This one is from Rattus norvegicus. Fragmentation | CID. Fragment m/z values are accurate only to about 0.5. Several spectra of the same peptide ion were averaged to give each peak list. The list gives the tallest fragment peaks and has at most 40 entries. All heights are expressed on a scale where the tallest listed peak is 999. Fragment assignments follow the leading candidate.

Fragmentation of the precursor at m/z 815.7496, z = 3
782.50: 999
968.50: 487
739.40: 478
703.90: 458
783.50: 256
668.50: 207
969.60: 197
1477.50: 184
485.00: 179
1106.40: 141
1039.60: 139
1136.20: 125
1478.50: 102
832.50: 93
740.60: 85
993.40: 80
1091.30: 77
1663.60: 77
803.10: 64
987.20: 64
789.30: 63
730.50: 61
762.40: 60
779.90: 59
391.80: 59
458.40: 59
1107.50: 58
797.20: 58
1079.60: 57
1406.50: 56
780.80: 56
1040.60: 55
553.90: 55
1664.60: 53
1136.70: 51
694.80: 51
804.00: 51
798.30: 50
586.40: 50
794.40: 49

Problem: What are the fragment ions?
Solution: 458.40 -> y4 | 586.40 -> y5 +Q | 782.50 -> y7 +PV | 391.80 -> y7 2+ | 968.50 -> y8 +W | 485.00 -> y8 2+ | 1039.60 -> y9 +A | 993.40 -> b9 | 1106.40 -> b10 +L | 553.90 -> b10 2+ | 668.50 -> b13 2+ +GDG | 1406.50 -> b14 +A | 703.90 -> b14 2+ | 1477.50 -> b15 +A | 739.40 -> b15 2+ | 1663.60 -> b16 +W | 832.50 -> b16 2+ | 1079.60 -> b21 2+ | 1136.20 -> b22 2+ +I | 694.80 -> b14-H2O 2+ | 730.50 -> b15-H2O 2+ | 783.50 -> y7 M+1 | 969.60 -> y8 M+1 | 1040.60 -> y9 M+1 | 1107.50 -> b10 M+1 | 1478.50 -> b15 M+1 | 1664.60 -> b16 M+1

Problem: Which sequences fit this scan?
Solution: Q[-17.0265]IEGHTIC[+57.0215]ALGDGAAWPVQGLIR
Conf.: near certain, 99%
Next best: none

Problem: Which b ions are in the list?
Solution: b9, b10, b13, b14, b15, b16, b21 and b22.

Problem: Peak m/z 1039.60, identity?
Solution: At m/z 1039.60: y9, corresponding to the last 9 residues (AWPVQGLIR), charge 1+.

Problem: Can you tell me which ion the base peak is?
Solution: The annotation at m/z 782.50 is y7, which stands for the last 7 residues (PVQGLIR), charge 1+.

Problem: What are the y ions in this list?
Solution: y4, y5, y7, y8 and y9.